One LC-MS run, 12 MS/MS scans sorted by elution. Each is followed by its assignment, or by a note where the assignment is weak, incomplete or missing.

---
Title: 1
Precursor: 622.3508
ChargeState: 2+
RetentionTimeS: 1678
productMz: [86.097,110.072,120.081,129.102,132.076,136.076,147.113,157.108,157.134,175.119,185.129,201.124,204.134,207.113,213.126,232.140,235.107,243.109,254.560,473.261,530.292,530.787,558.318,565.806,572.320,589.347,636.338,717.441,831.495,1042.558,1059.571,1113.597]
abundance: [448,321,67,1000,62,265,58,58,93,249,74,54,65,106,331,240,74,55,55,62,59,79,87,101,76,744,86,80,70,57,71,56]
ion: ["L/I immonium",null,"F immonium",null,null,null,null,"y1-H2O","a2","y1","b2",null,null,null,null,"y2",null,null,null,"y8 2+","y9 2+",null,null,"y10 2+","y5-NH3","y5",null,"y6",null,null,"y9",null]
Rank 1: IANNNKPFIGR
Est. probability: 0.98
Mods: none; Chemical formula: C55H90N18O15; Bond coverage: 7 of 10

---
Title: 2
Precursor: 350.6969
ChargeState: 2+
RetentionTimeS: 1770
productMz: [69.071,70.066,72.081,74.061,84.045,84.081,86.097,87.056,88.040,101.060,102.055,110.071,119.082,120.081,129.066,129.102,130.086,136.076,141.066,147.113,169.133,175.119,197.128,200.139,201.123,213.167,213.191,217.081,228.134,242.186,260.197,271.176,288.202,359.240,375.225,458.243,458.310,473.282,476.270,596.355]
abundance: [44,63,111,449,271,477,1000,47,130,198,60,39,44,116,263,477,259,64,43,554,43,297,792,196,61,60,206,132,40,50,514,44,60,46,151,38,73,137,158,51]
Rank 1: not identified

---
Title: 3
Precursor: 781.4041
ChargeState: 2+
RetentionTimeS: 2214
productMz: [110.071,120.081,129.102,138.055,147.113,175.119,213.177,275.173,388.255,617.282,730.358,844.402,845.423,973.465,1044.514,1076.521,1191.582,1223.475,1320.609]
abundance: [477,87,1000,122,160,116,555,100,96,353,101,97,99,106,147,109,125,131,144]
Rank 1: none found

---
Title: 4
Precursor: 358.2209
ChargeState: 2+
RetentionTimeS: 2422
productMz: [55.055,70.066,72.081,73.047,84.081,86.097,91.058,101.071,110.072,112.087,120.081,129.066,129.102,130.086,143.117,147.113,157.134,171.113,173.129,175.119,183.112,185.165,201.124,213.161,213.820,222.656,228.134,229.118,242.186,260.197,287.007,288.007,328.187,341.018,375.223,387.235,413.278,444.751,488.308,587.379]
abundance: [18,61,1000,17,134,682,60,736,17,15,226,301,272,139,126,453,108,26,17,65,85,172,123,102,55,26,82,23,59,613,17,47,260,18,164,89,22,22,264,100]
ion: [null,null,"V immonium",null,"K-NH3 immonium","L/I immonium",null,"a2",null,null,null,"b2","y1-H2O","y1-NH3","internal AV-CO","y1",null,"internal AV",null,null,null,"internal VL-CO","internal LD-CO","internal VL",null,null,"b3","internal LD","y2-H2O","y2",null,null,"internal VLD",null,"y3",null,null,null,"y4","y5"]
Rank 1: GAVLDIK
Est. probability: 0.85
Mods: none; Chemical formula: C32H58N8O10; Bond coverage: 5 of 6; From protein: Coronin (DPMN_178952, A0A9D4EDQ1)

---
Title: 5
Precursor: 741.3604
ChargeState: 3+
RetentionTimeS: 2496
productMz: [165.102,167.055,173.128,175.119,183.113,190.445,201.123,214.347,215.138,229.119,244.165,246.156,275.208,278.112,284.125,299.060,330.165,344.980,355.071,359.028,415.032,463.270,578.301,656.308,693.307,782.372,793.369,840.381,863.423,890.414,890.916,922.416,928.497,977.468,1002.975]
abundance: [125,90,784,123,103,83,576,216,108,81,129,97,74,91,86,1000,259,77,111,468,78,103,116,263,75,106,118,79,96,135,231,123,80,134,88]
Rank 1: no peptide assigned

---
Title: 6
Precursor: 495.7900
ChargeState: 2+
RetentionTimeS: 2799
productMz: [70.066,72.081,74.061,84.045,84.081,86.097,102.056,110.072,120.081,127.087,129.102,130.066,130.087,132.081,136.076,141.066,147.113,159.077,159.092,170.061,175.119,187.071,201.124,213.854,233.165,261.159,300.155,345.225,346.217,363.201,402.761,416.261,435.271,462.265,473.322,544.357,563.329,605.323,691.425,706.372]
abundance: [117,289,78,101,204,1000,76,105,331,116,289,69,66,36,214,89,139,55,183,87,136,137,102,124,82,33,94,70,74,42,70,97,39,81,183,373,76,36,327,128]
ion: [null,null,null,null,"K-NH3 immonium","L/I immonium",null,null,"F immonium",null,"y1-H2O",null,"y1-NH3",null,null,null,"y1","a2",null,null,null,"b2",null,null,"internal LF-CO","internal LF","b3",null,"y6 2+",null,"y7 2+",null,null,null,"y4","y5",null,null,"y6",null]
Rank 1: ADLFAGIRK
Est. probability: 0.90
Mods: none; Chemical formula: C45H75N13O12; Bond coverage: 5 of 8

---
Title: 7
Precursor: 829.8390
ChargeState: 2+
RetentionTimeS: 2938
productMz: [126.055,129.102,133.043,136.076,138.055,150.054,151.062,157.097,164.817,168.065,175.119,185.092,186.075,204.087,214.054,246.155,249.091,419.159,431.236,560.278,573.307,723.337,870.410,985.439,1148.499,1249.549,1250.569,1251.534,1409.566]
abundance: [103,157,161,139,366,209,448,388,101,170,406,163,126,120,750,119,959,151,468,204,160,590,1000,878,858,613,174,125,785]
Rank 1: unknown

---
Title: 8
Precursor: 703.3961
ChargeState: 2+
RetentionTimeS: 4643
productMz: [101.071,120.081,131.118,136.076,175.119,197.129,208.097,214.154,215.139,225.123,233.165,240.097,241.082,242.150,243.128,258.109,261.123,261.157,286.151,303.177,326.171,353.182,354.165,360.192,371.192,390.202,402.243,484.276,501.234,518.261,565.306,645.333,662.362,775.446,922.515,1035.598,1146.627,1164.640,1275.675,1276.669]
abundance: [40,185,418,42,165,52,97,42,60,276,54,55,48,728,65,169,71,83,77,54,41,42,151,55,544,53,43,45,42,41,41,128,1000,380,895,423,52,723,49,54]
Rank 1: not identified

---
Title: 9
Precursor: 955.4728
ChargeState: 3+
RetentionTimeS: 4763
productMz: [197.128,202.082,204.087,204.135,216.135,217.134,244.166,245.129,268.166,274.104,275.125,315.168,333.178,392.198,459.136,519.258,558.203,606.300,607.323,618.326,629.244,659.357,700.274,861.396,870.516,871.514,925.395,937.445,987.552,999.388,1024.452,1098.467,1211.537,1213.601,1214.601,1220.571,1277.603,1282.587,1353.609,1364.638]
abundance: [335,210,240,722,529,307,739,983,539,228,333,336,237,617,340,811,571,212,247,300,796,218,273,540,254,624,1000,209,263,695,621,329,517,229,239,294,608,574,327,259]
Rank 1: unknown

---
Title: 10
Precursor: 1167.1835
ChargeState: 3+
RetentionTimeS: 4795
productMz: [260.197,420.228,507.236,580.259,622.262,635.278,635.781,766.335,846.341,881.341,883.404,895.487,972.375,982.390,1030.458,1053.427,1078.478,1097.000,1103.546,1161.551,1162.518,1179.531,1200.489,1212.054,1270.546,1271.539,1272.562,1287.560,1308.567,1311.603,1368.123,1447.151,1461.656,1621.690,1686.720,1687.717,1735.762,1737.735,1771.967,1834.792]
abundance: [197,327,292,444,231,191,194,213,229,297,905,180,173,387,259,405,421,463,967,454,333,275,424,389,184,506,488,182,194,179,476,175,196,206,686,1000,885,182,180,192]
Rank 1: no reliable match

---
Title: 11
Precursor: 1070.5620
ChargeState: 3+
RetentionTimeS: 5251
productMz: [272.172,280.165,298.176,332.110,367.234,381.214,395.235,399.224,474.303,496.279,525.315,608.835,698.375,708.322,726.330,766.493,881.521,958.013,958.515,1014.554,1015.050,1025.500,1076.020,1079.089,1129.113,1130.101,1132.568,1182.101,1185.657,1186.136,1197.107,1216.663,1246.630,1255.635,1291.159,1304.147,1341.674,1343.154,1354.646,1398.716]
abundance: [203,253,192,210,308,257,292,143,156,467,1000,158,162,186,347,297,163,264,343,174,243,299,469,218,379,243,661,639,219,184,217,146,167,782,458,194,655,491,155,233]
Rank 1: unknown

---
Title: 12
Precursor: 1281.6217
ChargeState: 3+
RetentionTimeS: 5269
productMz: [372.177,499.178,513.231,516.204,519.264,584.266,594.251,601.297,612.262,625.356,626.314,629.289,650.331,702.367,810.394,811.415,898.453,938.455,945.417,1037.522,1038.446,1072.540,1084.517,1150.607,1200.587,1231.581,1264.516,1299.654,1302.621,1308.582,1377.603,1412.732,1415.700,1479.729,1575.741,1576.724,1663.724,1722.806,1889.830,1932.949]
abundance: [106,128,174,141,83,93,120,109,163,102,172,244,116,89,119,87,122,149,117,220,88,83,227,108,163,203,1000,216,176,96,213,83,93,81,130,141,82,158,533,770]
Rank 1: unassigned
Part of the spectrum fits: TNEGNIPIFC[Carbamidomethyl]LAFGESADYTLTK (2+), giving 516.204 -> b5 | 625.356 -> y5 | 629.289 -> b6 | 811.415 -> y7 | 898.453 -> y8 | 1084.517 -> y10 | 1231.581 -> y11 | 1302.621 -> y12 | 1415.700 -> y13 | 1575.741 -> y14 | 1722.806 -> y15 | 1932.949 -> y17

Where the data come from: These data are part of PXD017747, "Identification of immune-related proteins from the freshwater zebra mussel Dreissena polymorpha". Sample species: Dreissena polymorpha. Proteolysis was carried out with trypsin. Measured on Q Exactive HF.